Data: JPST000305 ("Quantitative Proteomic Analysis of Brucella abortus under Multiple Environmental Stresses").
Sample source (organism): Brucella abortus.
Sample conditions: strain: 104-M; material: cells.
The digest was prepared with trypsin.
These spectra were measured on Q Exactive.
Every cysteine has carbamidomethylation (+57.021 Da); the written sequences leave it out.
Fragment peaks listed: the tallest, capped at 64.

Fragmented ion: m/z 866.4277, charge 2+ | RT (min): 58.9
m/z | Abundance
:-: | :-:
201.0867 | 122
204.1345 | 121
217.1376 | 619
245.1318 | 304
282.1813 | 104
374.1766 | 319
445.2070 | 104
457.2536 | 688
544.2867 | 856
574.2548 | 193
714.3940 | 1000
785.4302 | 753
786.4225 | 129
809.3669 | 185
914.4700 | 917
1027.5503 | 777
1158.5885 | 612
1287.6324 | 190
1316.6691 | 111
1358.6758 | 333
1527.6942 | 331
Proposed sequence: MLEAEMLEAGISPGAGR [confident]
PTMs: none
Molecular formula: C72H122N20O25S2
Monoisotopic mass: 1730.8331 Da
Backbone bonds with an ion: 10 of 16
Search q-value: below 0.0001
From protein: ATP phosphoribosyltransferase regulatory subunit (hisZ, Q579Q7)
Measured neutral mass: 1730.841 Da
Stretches of unproven order: M1-L2, G10-I11, P13-R17
Labelled peaks: 714.3940 (y8); 914.4700 (y10); 544.2867 (y6); 1027.5503 (y11); 785.4302 (y9); 457.2536 (y5); 217.1376 (a2); 1158.5885 (y12); 1358.6758 (y14); 374.1766 (b3); 245.1318 (b2); 574.2548 (b5); 1287.6324 (y13); 201.0867 (EA internal); 445.2070 (b4)